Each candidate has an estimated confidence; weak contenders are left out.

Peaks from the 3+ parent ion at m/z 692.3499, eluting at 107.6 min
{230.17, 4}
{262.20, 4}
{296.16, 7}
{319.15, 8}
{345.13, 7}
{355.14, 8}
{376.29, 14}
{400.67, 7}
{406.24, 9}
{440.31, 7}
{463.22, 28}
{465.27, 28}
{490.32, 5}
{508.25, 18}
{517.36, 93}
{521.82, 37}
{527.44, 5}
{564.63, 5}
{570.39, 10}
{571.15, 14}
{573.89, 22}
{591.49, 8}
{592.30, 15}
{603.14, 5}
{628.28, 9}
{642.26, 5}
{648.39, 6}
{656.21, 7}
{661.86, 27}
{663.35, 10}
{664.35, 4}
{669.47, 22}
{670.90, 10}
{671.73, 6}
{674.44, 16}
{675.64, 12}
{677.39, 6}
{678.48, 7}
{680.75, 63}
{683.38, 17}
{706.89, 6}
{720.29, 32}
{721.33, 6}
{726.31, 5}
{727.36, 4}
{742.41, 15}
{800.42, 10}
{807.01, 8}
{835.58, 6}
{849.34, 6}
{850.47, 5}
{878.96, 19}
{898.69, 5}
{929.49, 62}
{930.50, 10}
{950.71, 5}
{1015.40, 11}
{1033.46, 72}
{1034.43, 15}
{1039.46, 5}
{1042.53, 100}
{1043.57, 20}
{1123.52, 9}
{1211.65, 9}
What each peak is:
262.20 → y2 +SR
319.15 → y3 +G
406.24 → y4 +S
463.22 → y5 +G
592.30 → y6 +E
663.35 → y7 +A
720.29 → y8 +G
849.34 → y9 +E
1033.46 → y11 +PS
517.36 → y11(2+)
573.89 → y12(2+) +L
440.31 → b2 +[+229.1629]-PL
527.44 → b3 +S
800.42 → b5 +C[+57.0215]L
929.49 → b6 +E
465.27 → b6(2+)
1042.53 → b7 +L
521.82 → b7(2+)
570.39 → b8(2+) +P
678.48 → b10(2+) +SE
706.89 → b11(2+) +G
742.41 → b12(2+) +A
807.01 → b13(2+) +E
835.58 → b14(2+) +G
878.96 → b15(2+) +S
1015.40 → y11-H2O
508.25 → y11-H2O(2+)
669.47 → b10-H2O(2+) or b4-H2O
664.35 → y7 iso1
721.33 → y8 iso1
930.50 → b6 iso1
1034.43 → y11 iso1
1043.57 → b7 iso1
Call: [+229.1629]-PLSC[+57.0215]LELPSEGAEGSGSR (99%)
Mods: a TMT 6/10/11-plex tag on the N-terminus and carbamidomethylation on C4; Molecular formula: C83[13C]4H144N23[15N]O32S; Error: +3.6 ppm; Matched intensity: 70%; From protein: Rho GTPase-activating protein 30 (ARHGAP30, Q7Z6I6); Location: 1046-1063; Neutral mass: 2074.028 Da

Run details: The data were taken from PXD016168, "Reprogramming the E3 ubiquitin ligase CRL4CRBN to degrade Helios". The sample was taken from Homo sapiens. Sample details: run type: fraction series; strain: Jurkat; material: cells; health: T-cell acute lymphoblastic leukemia cell line; time: 4 hours; tmt channels: vehicle (DMSO) x3, ALV1 1 µM, ALV2 1 µM; fraction: 4. Protein digestion was performed with trypsin. Instrument: Orbitrap Fusion Lumos, CID. Expect fragment mass errors of up to 0.5 m/z.